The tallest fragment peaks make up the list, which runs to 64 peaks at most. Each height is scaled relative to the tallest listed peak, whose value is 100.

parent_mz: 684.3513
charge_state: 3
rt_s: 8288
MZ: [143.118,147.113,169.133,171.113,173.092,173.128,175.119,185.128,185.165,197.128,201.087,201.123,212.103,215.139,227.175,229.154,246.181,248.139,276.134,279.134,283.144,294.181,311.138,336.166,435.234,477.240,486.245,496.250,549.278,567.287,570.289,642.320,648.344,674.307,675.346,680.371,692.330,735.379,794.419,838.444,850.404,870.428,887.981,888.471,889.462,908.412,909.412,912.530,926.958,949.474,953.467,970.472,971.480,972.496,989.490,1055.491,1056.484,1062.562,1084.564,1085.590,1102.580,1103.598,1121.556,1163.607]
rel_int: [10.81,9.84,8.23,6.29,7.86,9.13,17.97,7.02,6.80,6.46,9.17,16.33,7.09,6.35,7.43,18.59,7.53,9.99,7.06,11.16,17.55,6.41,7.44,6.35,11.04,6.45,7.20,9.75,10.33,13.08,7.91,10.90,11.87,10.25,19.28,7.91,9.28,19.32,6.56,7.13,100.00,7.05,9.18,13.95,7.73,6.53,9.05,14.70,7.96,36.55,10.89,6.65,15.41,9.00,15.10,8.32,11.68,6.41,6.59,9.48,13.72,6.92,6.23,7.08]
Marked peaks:
175.119: y1 +R
435.234: y3 +PY
549.278: y4 +N
648.344: y5 +V
735.379: y6 +S
850.404: y7 +N[Deamidated]
949.474: y8 +V
1062.562: y9 +L
1163.607: y10 +T
680.371: y12^2 +PV
201.087: b2 +EA
692.330: b6
989.490: b9 +PVT
1102.580: b10 +L
674.307: b6-H2O
870.428: b8-H2O
971.480: b9-H2O
486.245: b9-H2O^2
1084.564: b10-H2O
173.092: a2
169.133: int. PV-CO
173.128: int. VT-CO
197.128: int. PV
201.123: int. VT
212.103: int. NP
215.139: int. TL
Plausible peptides:
#1 EAAEKYPVTLVN[Deamidated]SVNPYR (very high)
Modified residues: deamidation on N12
Chemical formula: C92H143N23O30
Precursor mass error: -2.5 ppm
Intensity explained: 52%
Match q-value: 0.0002
Order not fixed by the main ion series: E1-A2, A3-Y6, P7-V8, P16-Y17

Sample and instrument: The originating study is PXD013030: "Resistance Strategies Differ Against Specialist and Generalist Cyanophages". Sample details: organism: Synechococcus; treatment: cyanophage infection. Protein cleavage by trypsin. Peptides were fragmented with HCD and the spectra were recorded on Q Exactive.